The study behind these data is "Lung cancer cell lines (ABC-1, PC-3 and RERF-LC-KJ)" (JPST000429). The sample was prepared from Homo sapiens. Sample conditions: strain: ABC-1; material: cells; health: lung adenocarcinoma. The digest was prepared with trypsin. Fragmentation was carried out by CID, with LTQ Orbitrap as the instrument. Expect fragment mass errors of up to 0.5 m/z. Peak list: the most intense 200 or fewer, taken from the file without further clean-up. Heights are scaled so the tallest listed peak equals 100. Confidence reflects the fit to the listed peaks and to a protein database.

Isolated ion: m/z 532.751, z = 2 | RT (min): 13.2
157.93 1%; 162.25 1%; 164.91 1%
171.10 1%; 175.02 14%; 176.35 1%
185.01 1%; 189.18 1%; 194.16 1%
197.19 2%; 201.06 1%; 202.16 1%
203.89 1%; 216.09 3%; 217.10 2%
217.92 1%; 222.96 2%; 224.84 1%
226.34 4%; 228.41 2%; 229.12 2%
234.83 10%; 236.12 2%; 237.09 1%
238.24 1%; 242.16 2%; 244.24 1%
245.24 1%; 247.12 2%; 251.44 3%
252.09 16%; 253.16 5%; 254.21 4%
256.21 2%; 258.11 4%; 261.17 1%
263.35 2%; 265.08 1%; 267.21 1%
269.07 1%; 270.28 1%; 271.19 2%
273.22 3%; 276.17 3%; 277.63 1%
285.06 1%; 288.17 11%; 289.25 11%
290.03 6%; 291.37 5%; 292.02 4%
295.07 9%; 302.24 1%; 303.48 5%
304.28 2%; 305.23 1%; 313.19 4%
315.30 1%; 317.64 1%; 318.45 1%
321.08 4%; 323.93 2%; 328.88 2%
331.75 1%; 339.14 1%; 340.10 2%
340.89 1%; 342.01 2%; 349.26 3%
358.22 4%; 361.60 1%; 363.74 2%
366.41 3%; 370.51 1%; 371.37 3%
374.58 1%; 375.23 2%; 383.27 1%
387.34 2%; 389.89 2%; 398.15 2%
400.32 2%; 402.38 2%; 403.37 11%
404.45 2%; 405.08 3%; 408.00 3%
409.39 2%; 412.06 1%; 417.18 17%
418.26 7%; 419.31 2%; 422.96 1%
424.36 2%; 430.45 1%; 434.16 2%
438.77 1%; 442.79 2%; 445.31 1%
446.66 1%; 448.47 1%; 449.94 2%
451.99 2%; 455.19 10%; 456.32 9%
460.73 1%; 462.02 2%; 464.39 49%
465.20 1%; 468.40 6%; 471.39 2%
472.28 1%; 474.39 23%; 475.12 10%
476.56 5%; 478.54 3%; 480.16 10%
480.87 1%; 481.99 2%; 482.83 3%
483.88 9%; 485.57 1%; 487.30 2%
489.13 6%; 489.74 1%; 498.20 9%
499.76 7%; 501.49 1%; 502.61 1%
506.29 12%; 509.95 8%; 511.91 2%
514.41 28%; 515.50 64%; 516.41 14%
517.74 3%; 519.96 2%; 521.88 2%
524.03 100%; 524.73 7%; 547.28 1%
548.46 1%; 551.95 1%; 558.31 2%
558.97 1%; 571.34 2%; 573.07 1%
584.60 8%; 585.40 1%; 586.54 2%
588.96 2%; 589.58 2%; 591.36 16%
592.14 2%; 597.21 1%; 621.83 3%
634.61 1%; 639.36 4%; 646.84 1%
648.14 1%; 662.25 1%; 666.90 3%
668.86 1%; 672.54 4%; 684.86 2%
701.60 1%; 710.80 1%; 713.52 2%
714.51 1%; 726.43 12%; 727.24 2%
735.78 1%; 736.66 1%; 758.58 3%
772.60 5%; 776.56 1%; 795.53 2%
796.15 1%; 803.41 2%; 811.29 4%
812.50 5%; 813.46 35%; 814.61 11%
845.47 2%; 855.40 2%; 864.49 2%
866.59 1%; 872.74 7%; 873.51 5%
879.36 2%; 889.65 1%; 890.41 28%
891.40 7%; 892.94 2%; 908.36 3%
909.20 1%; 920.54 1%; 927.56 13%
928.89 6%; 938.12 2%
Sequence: HNSHDALDR
Confidence: 99%
Modifications: none
Chemical formula: C42H65N17O16
Calculated mass: 1063.4795 Da
Share of listed intensity explained: 37%
Bonds covered: 6 of 8
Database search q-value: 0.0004
Taxon: Homo sapiens
Neutral mass: 1063.487 Da
Assigned peaks: 175.02 y1 | 252.09 b2 | 273.22 y2-NH3 | 403.37 y3 | 404.45 y3 M+1 | 464.39 y8++ | 474.39 y4 | 524.03 precursor-H2O++ | 591.36 b5 | 726.43 y6 | 727.24 y6 M+1 | 795.53 y7-H2O | 813.46 y7 | 814.61 y7 M+1 | 890.41 b8 | 891.40 b8 M+1 | 927.56 y8